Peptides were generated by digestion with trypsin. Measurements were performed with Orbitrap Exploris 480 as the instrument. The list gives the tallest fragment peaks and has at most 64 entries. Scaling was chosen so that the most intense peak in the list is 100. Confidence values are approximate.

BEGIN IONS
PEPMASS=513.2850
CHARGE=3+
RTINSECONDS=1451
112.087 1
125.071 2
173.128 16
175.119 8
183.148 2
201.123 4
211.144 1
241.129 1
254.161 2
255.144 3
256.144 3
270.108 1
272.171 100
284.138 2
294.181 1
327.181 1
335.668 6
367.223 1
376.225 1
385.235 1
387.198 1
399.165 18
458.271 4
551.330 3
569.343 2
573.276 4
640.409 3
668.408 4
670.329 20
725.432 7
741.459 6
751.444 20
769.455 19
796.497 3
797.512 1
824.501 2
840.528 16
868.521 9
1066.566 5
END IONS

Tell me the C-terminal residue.
Arginine, i.e. R.

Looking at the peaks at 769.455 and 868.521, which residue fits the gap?
The residue matching the gap of 99.066 is valine (V), residue mass 99.068.

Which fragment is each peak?
Imm-R-NH3 = 112.09, a2 = 173.13, y1 = 175.12, PL-CO internal = 183.15, b2 = 201.12, PL internal = 211.14, y2-H2O = 254.16, y2-NH3 = 255.14, PW-CO internal = 256.14, y2 = 272.17, PW internal = 284.14, y5 2+ = 335.67, b7-H2O 2+ = 376.23, b7 2+ = 385.24, y3 = 387.20, PWD internal = 399.17, b4 = 458.27, y4 = 573.28, a6 = 640.41, b6 = 668.41, y5 = 670.33, a7 = 741.46, b7-H2O = 751.44, b7 = 769.46, a8 = 840.53, b8 = 868.52

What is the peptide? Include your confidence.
{"SLTRPLTVPWDPR": "90%"}

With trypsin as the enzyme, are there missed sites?
Missed sites: 0.

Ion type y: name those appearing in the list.
y1, y2, y3, y4 and y5.

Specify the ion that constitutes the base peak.
The annotation at m/z 272.171 is y2, which stands for the last 2 residues (PR), charge 1+.